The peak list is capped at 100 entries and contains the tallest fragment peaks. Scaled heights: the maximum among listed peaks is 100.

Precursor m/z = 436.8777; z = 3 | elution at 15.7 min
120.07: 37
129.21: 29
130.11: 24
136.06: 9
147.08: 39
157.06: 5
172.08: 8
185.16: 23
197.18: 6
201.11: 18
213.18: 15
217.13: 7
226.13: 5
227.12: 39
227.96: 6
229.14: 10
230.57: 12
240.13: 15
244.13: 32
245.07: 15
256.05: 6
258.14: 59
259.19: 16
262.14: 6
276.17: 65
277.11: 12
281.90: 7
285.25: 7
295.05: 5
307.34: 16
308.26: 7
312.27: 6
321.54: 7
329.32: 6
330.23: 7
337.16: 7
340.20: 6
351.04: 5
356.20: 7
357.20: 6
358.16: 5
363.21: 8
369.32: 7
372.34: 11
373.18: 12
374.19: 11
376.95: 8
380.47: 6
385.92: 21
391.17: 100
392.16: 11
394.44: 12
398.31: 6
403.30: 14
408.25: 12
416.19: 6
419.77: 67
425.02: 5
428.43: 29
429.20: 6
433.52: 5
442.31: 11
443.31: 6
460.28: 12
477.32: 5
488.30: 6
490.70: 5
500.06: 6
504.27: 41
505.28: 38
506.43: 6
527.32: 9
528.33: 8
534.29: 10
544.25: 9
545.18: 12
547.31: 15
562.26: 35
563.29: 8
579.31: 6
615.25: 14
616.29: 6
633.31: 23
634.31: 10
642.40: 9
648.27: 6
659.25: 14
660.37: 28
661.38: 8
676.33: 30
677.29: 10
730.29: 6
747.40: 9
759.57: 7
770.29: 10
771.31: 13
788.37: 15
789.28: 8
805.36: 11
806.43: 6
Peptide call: SRFNGNELDEK (confidence 99%)
Modified residues: none
Elemental formula: C54H85N17O21
Calculated mass: 1307.6106 Da
Share of listed intensity explained: 40%
Backbone bonds with an ion: 6 of 10
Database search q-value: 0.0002
Species: Ruminiclostridium cellulolyticum
Assigned peaks:
- F immonium, 120.07
- y1, 147.08
- b2-H2O, 226.13
- b2-NH3, 227.12
- b2, 244.13
- y2-H2O, 258.14
- y2, 276.17
- a3, 363.21
- b3-H2O or y3-H2O, 373.18
- y3 or b3, 391.17
- y4, 504.27
- b5-H2O, 544.25
- b5, 562.26
- b5+i, 563.29
- y5, 633.31
- y5+i, 634.31
- b6, 676.33
- b6+i, 677.29
- y6, 747.40
- b7, 805.36
- b7+i, 806.43

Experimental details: Sample details: organism: Ruminiclostridium cellulolyticum + Desulfovibrio vulgaris + Methanospirillum hungatei + Methanosaeta concilii; strain: H10 + Hildenborough + JF-1 + GP6; material: cells (quad-culture cell pellet); medium: modified VM medium with 10 g/L cellulose. Cleaved with trypsin. The instrument in this experiment was LTQ Orbitrap Elite; ions were fragmented by HCD. MS2 resolution: low (0.5 m/z tolerance).